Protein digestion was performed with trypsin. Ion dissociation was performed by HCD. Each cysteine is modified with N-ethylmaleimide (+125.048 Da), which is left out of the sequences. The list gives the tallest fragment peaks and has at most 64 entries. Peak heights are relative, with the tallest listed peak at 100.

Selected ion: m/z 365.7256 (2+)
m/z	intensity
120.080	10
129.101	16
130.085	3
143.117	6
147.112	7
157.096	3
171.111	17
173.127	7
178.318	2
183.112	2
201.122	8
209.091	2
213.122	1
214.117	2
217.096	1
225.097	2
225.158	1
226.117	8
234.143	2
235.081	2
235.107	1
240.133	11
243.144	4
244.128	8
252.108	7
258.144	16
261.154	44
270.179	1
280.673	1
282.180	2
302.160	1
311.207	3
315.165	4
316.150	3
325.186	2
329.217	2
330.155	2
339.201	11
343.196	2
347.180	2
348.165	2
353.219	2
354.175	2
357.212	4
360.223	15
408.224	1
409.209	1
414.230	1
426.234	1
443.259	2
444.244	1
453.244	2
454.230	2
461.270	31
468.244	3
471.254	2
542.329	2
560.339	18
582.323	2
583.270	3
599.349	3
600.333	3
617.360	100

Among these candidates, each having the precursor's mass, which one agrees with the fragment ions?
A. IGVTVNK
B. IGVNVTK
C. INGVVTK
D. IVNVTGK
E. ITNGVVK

Best fit: A
Matched b and y ions per candidate: 9 for A, 7 for B, 2 for C, 2 for D and 2 for E.

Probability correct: 0.99
Matched peaks: 129.10: y1-H2O | 130.09: y1-NH3 | 143.12: a2 | 147.11: y1 | 157.10: internal GV | 171.11: b2 | 173.13: internal VT-CO | 183.11: internal VT-H2O | 201.12: internal VT | 214.12: internal VN | 240.13: internal GVT-H2O | 243.14: y2-H2O | 244.13: y2-NH3 | 258.14: internal GVT | 261.15: y2 | 270.18: b3 | 280.67: y5(2+) | 315.17: internal TVN | 343.20: y3-NH3 | 353.22: b4-H2O | 357.21: precursor-NH3(2+) | 360.22: y3 | 414.23: internal VTVN | 443.26: y4-H2O | 444.24: y4-NH3 | 461.27: y4 | 542.33: y5-H2O | 560.34: y5 | 599.35: y6-H2O | 600.33: y6-NH3 | 617.36: y6